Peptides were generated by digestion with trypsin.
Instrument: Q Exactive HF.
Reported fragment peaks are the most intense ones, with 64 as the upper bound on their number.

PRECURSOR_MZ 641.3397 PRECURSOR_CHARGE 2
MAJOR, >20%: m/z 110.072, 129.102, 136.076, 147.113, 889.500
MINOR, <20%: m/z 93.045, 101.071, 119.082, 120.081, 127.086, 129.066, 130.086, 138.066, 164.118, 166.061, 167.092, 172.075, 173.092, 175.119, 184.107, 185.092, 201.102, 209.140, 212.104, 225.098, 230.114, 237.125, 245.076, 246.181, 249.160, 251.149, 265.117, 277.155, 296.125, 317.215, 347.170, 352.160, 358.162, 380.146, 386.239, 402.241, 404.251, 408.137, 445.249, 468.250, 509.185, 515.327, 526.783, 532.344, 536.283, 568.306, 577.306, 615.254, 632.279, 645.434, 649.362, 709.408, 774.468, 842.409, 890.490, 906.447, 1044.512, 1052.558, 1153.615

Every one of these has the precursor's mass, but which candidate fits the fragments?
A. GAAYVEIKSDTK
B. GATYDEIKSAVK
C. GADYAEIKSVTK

Answer: B, GATYDEIKSAVK.

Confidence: 99%
Peak annotations: a2 = 101.071, b2 = 129.066, y1-H2O = 129.102, y1-NH3 = 130.086, immonium Y = 136.076, y1 = 147.113, int. AT = 173.092, b3-H2O = 212.104, b3 = 230.114, int. TY-CO = 237.125, int. DE = 245.076, y2 = 246.181, int. TY = 265.117, y3 = 317.215, int. DEI = 358.162, int. TYD = 380.146, y4-H2O = 386.239, y4 = 404.251, int. YDE = 408.137, y8^2 = 445.249, int. TYDE = 509.185, y5-NH3 = 515.327, y9^2 = 526.783, y5 = 532.344, y10-H2O^2 = 568.306, y10^2 = 577.306, y6 = 645.434, y7 = 774.468, y8 = 889.500, y9 = 1052.558, y10 = 1153.615